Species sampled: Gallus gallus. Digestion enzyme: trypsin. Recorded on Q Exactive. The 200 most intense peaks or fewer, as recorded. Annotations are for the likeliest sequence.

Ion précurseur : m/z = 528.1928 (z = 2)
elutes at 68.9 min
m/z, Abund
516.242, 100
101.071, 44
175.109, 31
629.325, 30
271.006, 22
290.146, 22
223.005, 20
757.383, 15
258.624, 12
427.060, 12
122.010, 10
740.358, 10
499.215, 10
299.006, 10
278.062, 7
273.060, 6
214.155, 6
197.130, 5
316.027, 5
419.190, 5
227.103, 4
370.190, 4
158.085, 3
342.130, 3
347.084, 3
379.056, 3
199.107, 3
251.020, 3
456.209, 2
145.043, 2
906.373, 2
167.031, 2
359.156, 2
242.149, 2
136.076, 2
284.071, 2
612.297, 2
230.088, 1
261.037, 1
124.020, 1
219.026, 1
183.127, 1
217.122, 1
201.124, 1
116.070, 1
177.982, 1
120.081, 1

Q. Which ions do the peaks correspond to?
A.
  290.15 y2
  419.19 y3
  516.24 y4
  258.62 y4^2+
  629.33 y5
  757.38 y6
  906.37 y7
  427.06 b3
  499.22 y4-NH3
  612.30 y5-NH3
  740.36 y6-NH3
  370.19 y6-H2O^2+
  122.01 a1
  271.01 a2
  199.11 PE-CO internal
  214.16 QL-CO internal
  227.10 PE internal
  242.15 QL internal
  278.06 C[+45.9877]Q internal
  342.13 PED internal
  101.07 Q immonium

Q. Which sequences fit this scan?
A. C[+45.9877]C[+45.9877]QLPEDR (confident, 99%)